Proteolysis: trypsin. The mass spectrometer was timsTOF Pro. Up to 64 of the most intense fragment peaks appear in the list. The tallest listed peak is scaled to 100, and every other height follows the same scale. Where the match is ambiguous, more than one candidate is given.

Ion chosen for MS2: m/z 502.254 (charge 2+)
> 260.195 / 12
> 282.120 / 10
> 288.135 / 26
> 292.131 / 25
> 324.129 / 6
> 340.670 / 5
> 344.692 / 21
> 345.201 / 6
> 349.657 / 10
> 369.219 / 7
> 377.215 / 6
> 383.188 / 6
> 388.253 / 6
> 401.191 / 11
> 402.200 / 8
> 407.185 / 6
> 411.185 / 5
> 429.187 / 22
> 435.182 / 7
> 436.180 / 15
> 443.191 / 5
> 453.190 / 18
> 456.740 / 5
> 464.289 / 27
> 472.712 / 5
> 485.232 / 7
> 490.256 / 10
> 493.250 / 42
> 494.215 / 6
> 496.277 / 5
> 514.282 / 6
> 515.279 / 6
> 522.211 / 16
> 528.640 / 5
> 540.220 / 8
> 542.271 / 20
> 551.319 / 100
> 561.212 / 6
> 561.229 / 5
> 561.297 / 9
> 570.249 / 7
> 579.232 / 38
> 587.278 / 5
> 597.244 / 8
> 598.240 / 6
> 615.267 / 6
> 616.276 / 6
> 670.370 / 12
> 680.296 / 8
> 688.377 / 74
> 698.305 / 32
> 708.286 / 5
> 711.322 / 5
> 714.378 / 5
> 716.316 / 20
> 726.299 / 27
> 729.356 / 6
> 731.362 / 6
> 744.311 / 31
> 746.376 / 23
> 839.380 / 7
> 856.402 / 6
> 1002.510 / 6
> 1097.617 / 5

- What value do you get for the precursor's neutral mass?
  Neutral mass: 1002.493 Da; formula: (m/z − 1.00728) × 2.

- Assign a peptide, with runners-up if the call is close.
  EWHSGFLK, probability 98%

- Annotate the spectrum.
  - 260.195: y2 +LK
- 464.289: y4 +GF
- 551.319: y5 +S
- 688.377: y6 +H
- 344.692: y6(2+)
- 453.190: b3 +EWH
- 540.220: b4 +S
- 597.244: b5 +G
- 744.311: b6 +F
- 670.370: y6-H2O
- 435.182: b3-H2O
- 522.211: b4-H2O
- 579.232: b5-H2O
- 726.299: b6-H2O
- 839.380: b7-H2O
- 288.135: a2
- 716.316: a6
- 493.250: parent-H2O(2+)
- 282.120: int. HSG
- 292.131: int. SGF
- 429.187: int. HSGF

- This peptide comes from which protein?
  EF-hand domain-containing protein (EDS130_LOCUS7102, A0A813W5K4, Adineta ricciae), residues 226 to 233 (other genes whose proteins hold it: 13).

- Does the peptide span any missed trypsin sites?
  No, none.

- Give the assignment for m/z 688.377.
  The identity of the m/z 688.377 peak is y6: the last 6 residues (HSGFLK), charge 1+.